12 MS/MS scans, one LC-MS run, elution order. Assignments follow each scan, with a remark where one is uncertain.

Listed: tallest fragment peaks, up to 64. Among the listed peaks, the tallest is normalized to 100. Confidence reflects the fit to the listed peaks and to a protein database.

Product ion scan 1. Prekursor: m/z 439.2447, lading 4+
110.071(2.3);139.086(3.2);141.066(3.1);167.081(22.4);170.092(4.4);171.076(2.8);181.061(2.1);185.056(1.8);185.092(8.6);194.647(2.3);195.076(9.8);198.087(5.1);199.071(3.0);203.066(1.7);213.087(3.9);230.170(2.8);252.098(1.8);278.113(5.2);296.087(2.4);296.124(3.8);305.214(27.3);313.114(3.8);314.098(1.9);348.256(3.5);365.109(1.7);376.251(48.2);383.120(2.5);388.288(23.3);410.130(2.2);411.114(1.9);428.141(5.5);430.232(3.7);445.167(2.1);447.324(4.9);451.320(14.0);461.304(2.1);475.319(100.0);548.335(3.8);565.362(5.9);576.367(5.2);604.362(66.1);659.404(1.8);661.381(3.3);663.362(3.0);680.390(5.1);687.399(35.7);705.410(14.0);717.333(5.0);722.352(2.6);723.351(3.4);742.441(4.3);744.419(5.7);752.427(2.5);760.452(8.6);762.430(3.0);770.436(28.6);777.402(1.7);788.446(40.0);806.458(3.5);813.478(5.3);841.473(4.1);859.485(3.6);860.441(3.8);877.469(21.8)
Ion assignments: no ion series assigned
Leading candidate: no peptide assigned

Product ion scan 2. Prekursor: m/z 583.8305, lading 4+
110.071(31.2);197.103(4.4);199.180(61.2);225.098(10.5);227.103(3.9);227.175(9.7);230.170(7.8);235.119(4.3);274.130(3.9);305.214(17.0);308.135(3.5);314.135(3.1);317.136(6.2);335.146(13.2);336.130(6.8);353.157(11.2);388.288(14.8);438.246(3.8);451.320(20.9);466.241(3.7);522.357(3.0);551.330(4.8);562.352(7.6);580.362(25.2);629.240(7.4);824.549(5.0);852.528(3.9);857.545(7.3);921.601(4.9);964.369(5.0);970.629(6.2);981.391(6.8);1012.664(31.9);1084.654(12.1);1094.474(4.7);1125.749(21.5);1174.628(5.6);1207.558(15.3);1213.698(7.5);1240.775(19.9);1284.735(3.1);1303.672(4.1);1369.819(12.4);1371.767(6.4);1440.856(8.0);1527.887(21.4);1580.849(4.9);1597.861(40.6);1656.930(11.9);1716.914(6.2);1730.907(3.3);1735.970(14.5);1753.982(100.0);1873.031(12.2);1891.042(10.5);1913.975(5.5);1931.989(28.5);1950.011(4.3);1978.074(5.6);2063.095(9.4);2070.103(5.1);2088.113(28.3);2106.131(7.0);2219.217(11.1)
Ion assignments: 451.320: y1, 580.362: y2, 1012.664: y3, 1125.749: y4, 1240.775: y5, 1369.819: y6, 1440.856: y7, 1527.887: y8, 1656.930: y9, 1753.982: y10, 1891.042: y11, 1978.074: y12, 2106.131: y13, 2219.217: y14, 227.175: b2, 1207.558: b11, 562.352: y2-H2O, 1735.970: y10-H2O, 1873.031: y11-H2O, 2088.113: y13-H2O, 199.180: a2, 197.103: int(SH-CO), 225.098: int(SH), 227.103: int(PE), 235.119: int(HP), 314.135: int(PES), 335.146: int(QSH-H2O), 353.157: int(QSH), 466.241: int(IQSH), 629.240: int(PESAED), 110.071: imm. H, 305.214: whole tag
Leading candidate: LIQSHPESAEDLK[TMTpro]EK[TMTpro] [99%]
Modified residues: a TMTpro tag on K13 and a TMTpro tag on K15
Share of listed intensity explained: 70%
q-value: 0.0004

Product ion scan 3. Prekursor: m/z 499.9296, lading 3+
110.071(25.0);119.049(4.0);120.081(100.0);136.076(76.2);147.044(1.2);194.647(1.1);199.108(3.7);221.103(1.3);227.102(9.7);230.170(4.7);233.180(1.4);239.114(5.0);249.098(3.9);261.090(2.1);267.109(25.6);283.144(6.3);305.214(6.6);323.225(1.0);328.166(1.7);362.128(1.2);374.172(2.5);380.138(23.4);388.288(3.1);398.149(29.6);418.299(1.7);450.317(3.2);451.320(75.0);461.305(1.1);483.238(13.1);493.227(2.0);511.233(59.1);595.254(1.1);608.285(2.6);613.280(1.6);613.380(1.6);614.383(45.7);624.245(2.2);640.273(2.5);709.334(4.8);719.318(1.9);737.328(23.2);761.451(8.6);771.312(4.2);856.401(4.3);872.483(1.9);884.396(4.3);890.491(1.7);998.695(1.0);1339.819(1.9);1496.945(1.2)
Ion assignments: 451.320: y1, 614.383: y2, 761.451: y3, 890.491: y4, 267.109: b2, 398.149: b3, 511.233: b4, 608.285: b5, 737.328: b6, 884.396: b7, 872.483: y4-H2O, 249.098: b2-H2O, 380.138: b3-H2O, 493.227: b4-H2O, 719.318: b6-H2O, 239.114: a2, 483.238: a4, 709.334: a6, 856.401: a7, 199.108: int(PE-CO), 227.102: int(PE), 261.090: int(EM), 374.172: int(EML), 110.071: imm. H, 120.081: imm. F, 136.076: imm. Y, 305.214: whole tag
Leading candidate: HEMLPEFYK[TMTpro] [99%]
Modified residues: a TMTpro tag on K9
Share of listed intensity explained: 92%
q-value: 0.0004
Organism: Rattus norvegicus

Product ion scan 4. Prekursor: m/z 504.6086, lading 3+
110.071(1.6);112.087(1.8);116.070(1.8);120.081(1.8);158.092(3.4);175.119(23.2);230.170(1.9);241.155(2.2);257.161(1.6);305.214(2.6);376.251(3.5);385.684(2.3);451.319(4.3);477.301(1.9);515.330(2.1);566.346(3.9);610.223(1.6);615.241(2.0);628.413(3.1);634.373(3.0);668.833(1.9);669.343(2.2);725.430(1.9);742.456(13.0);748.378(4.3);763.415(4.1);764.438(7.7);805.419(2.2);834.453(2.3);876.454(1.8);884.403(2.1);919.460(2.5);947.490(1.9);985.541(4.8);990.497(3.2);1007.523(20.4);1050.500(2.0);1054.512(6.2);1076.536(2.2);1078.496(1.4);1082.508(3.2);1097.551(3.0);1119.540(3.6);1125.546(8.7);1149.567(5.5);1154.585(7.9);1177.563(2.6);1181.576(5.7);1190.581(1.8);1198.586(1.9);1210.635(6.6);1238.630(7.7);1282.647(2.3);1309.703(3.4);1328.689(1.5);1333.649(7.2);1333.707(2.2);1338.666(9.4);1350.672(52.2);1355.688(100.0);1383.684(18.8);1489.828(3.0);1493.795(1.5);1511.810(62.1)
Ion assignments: 175.119: y1, 515.330: y5, 628.413: y6, 742.456: y7, 1007.523: y10, 376.251: b1, 884.403: b6, 1054.512: b8, 1125.546: b9, 1238.630: b10, 158.092: y1-NH3, 257.161: y2-NH3, 725.430: y7-NH3, 919.460: y9-NH3, 990.497: y10-NH3, 1119.540: y11-NH3, 477.301: a2, 1097.551: a9, 1210.635: a10, 1511.810: parent, 112.087: imm. R-NH3, 305.214: whole tag
Leading candidate: [TMTpro]-AEAGDNLGALVR and a sodium ion in place of a proton (+21.982 Da), position not fixed by the fragments [90%]
Organism: Rattus norvegicus

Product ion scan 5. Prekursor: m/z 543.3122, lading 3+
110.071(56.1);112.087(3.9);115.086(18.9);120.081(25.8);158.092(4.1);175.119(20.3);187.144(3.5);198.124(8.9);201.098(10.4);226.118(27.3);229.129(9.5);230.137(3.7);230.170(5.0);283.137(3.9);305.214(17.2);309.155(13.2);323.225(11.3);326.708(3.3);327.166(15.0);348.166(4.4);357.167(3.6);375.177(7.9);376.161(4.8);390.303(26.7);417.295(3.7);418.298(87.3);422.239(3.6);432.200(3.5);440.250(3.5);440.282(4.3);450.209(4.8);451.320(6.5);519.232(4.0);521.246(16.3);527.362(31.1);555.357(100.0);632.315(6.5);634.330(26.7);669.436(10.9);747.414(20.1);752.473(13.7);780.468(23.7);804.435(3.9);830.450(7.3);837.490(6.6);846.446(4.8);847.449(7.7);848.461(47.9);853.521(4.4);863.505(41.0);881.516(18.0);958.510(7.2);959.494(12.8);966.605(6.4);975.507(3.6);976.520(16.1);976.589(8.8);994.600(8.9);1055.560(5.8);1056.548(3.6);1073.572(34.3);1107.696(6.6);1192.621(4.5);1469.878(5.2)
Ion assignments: 175.119: y1, 450.209: y3, 521.246: y4, 634.330: y5, 747.414: y6, 848.461: y7, 976.520: y8, 1073.572: y9, 418.298: b1, 555.357: b2, 326.708: b3 2+, 780.468: b4, 881.516: b5, 994.600: b6, 158.092: y1-NH3, 375.177: y2-H2O, 376.161: y2-NH3, 432.200: y3-H2O, 309.155: y5-NH3 2+, 830.450: y7-H2O, 958.510: y8-H2O, 959.494: y8-NH3, 1055.560: y9-H2O, 1056.548: y9-NH3, 1192.621: y10-H2O, 863.505: b5-H2O, 976.589: b6-H2O, 390.303: a1, 527.362: a2, 752.473: a4, 853.521: a5, 966.605: a6, 198.124: int(PQ-CO), 226.118: int(PQ), 327.166: int(PQT), 440.250: int(PQTI), 110.071: imm. H, 112.087: imm. R-NH3, 305.214: whole tag
Leading candidate: [TMTpro]-IHPQTIIAGW[Dioxidation]R [90%]
Modified residues: a TMTpro tag on the N-terminus and dioxidation on W10
Share of listed intensity explained: 81%
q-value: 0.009
Organism: Rattus norvegicus

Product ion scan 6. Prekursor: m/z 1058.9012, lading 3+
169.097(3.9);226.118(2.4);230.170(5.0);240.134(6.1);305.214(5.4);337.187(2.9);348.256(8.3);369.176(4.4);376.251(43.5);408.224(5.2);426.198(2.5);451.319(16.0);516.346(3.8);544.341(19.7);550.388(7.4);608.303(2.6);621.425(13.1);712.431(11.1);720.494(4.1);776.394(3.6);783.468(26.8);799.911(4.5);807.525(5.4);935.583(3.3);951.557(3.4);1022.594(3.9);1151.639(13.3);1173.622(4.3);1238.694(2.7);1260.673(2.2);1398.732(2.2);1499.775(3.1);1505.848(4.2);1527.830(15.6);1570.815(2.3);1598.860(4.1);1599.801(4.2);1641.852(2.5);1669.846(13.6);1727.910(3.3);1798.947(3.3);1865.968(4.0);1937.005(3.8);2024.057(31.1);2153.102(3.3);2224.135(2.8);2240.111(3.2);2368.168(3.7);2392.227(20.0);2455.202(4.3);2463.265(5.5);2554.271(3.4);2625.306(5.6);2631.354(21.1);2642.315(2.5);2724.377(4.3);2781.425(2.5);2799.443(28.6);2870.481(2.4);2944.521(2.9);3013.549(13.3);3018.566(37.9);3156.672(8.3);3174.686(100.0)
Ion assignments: 451.319: y1, 550.388: y2, 621.425: y3, 720.494: y4, 807.525: y5, 935.583: y6, 1238.694: y9, 1505.848: y12, 1727.910: y14, 1798.947: y15, 2153.102: y18, 2224.135: y19, 2392.227: y21, 2463.265: y22, 2631.354: y24, 2799.443: y26, 376.251: b1, 544.341: b3, 712.431: b5, 783.468: b6, 951.557: b8, 1022.594: b9, 1151.639: b10, 1669.846: b15, 1865.968: b17, 1937.005: b18, 2240.111: b21, 2368.168: b22, 2455.202: b23, 2554.271: b24, 2625.306: b25, 2724.377: b26, 2781.425: y26-H2O, 348.256: a1, 516.346: a3, 1641.852: a15, 3174.686: parent, 169.097: int(PA), 226.118: int(PQ), 240.134: int(APA), 337.187: int(PAPA), 369.176: int(PAAE), 408.224: int(PAPAA), 426.198: int(AEPQ), 305.214: whole tag
Leading candidate: [TMTpro]-APAPAAPAAEPQAEAPVASSEQSVAVK[TMTpro] plus a sodium ion in place of a proton (+21.982 Da), site not determined [90%]
Organism: Rattus norvegicus

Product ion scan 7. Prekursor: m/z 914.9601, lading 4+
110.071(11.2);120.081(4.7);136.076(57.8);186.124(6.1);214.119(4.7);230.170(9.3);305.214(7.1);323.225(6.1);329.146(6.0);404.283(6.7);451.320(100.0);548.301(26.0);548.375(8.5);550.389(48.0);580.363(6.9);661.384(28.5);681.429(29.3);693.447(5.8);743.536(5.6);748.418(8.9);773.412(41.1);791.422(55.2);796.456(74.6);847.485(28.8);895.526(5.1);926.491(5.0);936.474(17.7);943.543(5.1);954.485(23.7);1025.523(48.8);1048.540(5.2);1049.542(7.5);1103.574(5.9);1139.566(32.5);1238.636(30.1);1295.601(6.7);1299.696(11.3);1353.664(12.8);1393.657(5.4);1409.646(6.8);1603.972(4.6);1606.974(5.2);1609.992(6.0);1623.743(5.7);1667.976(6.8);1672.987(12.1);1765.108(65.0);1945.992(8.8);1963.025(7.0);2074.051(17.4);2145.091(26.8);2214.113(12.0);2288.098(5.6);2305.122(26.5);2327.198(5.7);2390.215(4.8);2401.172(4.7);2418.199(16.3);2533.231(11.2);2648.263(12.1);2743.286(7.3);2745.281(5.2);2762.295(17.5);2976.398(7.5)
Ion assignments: no ion series assigned
Leading candidate: unidentified

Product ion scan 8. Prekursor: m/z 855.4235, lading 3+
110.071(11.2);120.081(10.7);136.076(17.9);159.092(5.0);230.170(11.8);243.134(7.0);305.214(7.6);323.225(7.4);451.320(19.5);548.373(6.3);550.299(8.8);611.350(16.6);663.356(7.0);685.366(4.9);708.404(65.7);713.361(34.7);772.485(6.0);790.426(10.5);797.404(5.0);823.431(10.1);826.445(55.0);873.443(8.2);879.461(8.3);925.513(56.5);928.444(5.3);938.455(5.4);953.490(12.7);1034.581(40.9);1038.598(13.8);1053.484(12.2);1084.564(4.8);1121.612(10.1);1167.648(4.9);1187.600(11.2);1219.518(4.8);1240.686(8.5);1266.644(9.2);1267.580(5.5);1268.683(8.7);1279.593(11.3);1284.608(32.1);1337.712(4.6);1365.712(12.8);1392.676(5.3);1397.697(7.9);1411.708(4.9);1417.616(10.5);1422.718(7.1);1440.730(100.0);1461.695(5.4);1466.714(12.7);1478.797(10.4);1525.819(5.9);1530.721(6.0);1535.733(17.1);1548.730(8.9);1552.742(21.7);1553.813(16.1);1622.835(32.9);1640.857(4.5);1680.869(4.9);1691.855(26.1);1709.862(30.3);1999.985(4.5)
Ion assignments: 451.320: y1, 611.350: y2, 708.404: y3, 823.431: y4, 938.455: y5, 1053.484: y6, 1267.580: y8, 550.299: b2, 713.361: b3, 826.445: b4, 925.513: b5, 1038.598: b6, 1167.648: b7, 1411.708: b9, 685.366: a3, 136.076: imm. Y, 305.214: whole tag
Leading candidate: [TMTpro]-MNYLVLEEDVDDDPC[Carbamidomethyl]K[TMTpro] selected as M+1 [99%]
Modified residues: a TMTpro tag on the N-terminus, carbamidomethylation on C15 and a TMTpro tag on K16
Share of listed intensity explained: 36%
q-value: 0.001
Organism: Rattus norvegicus

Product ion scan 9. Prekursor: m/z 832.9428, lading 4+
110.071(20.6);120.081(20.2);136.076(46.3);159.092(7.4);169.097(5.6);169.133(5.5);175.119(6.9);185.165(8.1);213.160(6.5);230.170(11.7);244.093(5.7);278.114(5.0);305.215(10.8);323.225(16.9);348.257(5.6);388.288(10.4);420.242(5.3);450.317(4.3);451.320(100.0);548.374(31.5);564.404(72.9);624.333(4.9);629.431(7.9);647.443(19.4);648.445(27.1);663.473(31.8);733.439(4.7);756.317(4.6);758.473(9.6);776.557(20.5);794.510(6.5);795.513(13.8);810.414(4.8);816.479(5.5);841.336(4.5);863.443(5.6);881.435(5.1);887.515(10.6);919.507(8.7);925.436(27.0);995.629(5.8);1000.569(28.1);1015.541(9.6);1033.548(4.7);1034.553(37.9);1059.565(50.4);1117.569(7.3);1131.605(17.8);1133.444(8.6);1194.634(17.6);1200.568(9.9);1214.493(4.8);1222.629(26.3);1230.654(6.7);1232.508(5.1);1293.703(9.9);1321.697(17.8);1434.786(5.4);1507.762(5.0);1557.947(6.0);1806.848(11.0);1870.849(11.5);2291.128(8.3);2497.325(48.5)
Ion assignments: 451.320: y1, 564.404: y2, 663.473: y3, 776.557: y4, 278.114: b2, 841.336: b7, 1133.444: b9, 1232.508: b10, 1214.493: b10-H2O, 629.431: int(PVK[TMTpro]), 758.473: int(PVK[TMTpro]E), 887.515: int(PVK[TMTpro]EE), 120.081: imm. F, 136.076: imm. Y, 305.215: whole tag
Leading candidate: YNEETFGYEVPVK[TMTpro]EEGDYVLVLK[TMTpro] [90%]
Modified residues: a TMTpro tag on K13 and a TMTpro tag on K23
Share of listed intensity explained: 36%
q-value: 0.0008
Organism: Rattus norvegicus

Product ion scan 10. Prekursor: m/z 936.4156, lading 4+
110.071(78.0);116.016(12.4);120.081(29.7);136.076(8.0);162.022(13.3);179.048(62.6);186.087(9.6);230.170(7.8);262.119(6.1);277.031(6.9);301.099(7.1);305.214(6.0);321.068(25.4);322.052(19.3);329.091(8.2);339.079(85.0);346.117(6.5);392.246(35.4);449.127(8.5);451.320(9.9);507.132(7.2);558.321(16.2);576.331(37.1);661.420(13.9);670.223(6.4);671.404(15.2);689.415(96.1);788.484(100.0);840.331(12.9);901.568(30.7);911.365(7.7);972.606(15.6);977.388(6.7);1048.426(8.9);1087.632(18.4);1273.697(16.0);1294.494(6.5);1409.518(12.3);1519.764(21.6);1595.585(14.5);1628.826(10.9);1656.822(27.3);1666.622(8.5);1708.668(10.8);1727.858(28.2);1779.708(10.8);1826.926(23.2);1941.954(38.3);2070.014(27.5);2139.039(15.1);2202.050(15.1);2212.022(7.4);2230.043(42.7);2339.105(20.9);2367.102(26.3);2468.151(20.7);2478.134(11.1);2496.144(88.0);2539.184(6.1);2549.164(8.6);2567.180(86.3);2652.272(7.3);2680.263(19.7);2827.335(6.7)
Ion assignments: 179.048: y1, 339.079: y2, 392.246: b1, 576.331: b3, 689.415: b4, 788.484: b5, 901.568: b6, 972.606: b7, 1087.632: b8, 1273.697: b10, 1519.764: b12, 1656.822: b13, 1727.858: b14, 1826.926: b15, 1941.954: b16, 2070.014: b17, 2230.043: b18, 2367.102: b19, 2496.144: b20, 2567.180: b21, 2680.263: b22, 2827.335: b23, 321.068: y2-H2O, 449.127: y3-H2O, 507.132: y4-NH3, 558.321: b3-H2O, 671.404: b4-H2O, 2212.022: b18-H2O, 2478.134: b20-H2O, 2549.164: b21-H2O, 661.420: a4, 1628.826: a13, 2202.050: a18, 2339.105: a19, 2468.151: a20, 2539.184: a21, 2652.272: a22, 186.087: int(GQ), 262.119: int(FN), 346.117: int(GQC[Carbamidomethyl]), 110.071: imm. H, 120.081: imm. F, 305.214: whole tag
Leading candidate: [TMTpro]-SPSIVLADADMDHAVDQC[Carbamidomethyl]HEALFFNMGQC[Carbamidomethyl]C[Carbamidomethyl] [99%]
Modified residues: a TMTpro tag on the N-terminus, carbamidomethylation on C18, carbamidomethylation on C29 and carbamidomethylation on C30
Share of listed intensity explained: 86%
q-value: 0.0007
Organism: Rattus norvegicus

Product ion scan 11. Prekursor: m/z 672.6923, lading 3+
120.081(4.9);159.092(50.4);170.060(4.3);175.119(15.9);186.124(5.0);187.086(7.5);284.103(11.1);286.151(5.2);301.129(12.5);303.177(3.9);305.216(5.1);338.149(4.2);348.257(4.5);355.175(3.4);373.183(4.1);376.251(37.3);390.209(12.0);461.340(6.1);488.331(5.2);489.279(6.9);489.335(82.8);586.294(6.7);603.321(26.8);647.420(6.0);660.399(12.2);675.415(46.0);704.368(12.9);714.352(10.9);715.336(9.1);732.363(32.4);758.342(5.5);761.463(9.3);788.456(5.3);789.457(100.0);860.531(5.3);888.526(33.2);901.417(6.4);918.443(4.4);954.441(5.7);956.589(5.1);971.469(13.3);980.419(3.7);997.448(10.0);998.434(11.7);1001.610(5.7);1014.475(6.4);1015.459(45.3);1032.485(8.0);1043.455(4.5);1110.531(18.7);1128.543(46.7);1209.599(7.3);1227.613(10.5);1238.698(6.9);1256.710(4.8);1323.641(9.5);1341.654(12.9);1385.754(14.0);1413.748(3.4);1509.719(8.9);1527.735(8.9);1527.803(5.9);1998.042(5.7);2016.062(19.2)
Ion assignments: 175.119: y1, 303.177: y2, 390.209: y3, 489.279: y4, 603.321: y5, 732.363: y6, 918.443: y7, 1015.459: y8, 1128.543: y9, 1227.613: y10, 1341.654: y11, 1527.735: y12, 376.251: b1, 489.335: b2, 675.415: b3, 789.457: b4, 888.526: b5, 1001.610: b6, 1413.748: b9, 1527.803: b10, 286.151: y2-NH3, 373.183: y3-NH3, 586.294: y5-NH3, 714.352: y6-H2O, 715.336: y6-NH3, 901.417: y7-NH3, 997.448: y8-H2O, 998.434: y8-NH3, 1110.531: y9-H2O, 1209.599: y10-H2O, 1323.641: y11-H2O, 1509.719: y12-H2O, 348.257: a1, 461.340: a2, 647.420: a3, 761.463: a4, 860.531: a5, 1385.754: a9, 2016.062: parent, 284.103: int(N[Ammonia-loss]W), 301.129: int(WN), 159.092: imm. W, 305.216: whole tag
Leading candidate: [TMTpro]-AIWNVIN[Ammonia-loss]WENVSQR [75%]

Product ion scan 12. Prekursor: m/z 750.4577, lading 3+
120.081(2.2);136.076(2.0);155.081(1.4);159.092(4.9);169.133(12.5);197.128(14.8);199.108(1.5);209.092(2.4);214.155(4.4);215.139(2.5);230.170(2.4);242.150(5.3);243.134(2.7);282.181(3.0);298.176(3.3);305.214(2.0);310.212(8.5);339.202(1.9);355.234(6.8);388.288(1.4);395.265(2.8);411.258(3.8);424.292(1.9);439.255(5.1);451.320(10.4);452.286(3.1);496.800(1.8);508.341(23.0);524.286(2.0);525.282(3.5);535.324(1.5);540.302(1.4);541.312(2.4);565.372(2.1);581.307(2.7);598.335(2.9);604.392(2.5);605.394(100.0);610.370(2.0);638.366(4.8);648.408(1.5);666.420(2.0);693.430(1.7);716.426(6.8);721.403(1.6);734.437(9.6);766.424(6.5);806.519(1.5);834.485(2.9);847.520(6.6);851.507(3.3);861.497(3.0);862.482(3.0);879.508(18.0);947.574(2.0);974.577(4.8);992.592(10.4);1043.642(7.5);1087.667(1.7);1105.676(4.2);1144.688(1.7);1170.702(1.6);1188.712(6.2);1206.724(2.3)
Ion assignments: 451.320: y1, 508.341: y2, 605.394: y3, 734.437: y4, 847.520: y5, 1043.642: y7, 1144.688: y8, 242.150: b2, 355.234: b3, 541.312: b4, 598.335: b5, 766.424: b7, 879.508: b8, 992.592: b9, 1105.676: b10, 1206.724: b11, 716.426: y4-H2O, 524.286: b4-NH3, 581.307: b5-NH3, 861.497: b8-H2O, 862.482: b8-NH3, 974.577: b9-H2O, 1087.667: b10-H2O, 1188.712: b11-H2O, 214.155: a2, 155.081: int(GP), 169.133: int(PV-CO), 197.128: int(PV), 199.108: int(TP), 215.139: int(IT), 243.134: int(LE), 282.181: int(PAL), 298.176: int(TPV), 310.212: int(PVL), 339.202: int(GPAL), 395.265: int(PALL), 411.258: int(ITPV), 439.255: int(PVLE), 159.092: imm. W, 305.214: whole tag
Leading candidate: QLLWGPALLITPVLEPGK[TMTpro] [99%]
Modified residues: a TMTpro tag on K18
Share of listed intensity explained: 86%
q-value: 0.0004
Organism: Rattus norvegicus

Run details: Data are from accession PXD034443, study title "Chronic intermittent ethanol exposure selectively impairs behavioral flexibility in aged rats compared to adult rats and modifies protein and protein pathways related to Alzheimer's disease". Species: Rattus norvegicus. Recorded for this sample: material: hippocampus; time: young adult (8 weeks old at start); tmt mix: ethanol gavage and water gavage rats; fraction: 18. Protease used: trypsin. Tandem mass spectra were obtained on Q Exactive HF.